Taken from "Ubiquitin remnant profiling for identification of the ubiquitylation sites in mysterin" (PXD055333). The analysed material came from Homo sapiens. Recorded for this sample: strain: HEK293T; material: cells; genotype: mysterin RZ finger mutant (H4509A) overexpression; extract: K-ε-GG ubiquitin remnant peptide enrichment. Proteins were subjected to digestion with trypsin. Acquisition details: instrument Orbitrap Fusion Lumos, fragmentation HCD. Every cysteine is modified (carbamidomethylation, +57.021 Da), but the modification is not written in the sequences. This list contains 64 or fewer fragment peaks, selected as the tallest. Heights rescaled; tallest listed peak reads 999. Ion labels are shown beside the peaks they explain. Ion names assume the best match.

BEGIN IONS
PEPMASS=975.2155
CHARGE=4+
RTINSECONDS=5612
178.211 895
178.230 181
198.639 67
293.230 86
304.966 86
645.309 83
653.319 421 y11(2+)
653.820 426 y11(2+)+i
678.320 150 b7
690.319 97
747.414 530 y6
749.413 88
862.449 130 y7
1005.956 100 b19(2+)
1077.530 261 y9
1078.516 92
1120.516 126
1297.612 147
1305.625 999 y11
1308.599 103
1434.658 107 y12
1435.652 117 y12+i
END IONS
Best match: YGAAMALGICCAGTGNK(gg)EAINLLEPMTNDPVNYVR (confidence 60%)
Measured neutral mass: 3896.833 Da